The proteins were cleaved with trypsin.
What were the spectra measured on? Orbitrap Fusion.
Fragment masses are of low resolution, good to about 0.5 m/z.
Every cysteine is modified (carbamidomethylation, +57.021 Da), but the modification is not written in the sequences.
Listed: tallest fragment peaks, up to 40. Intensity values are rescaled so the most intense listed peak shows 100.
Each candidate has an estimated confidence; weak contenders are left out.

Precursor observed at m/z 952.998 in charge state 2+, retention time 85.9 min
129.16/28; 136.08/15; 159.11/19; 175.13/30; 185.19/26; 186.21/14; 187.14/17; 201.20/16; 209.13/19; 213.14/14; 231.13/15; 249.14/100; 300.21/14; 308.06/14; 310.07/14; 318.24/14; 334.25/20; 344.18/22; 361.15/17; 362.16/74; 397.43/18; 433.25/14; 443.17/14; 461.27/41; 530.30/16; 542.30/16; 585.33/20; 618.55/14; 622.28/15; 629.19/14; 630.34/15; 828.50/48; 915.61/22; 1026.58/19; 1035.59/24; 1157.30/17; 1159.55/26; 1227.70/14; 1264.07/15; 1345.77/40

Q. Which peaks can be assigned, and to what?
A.
361.15  y3 +ITK
618.55  y5 +EQ
828.50  y7 +PL
915.61  y8 +S
1159.55  y10 +ED
1345.77  y12 +SV
249.14  b2 +M[+15.9949]T
362.16  b3 +I
461.27  b4 +V
129.16  y1-H2O
344.18  b3-H2O
443.17  b4-H2O
542.30  b5-H2O
334.25  a3
433.25  a4
231.13  b2-H2O or y2-NH3

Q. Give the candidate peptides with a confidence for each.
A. M[+15.9949]TIVVSVEDSPLEQITK
Certainty: near certain, 99%

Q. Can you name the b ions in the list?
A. b2, b3 and b4.

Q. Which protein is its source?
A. Acetolactate synthase small subunit (ilvH, A0QUX7), residues 51 to 67.

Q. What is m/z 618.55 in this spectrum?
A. That peak, m/z 618.55, is y5: the last 5 residues (EQITK), charge 1+.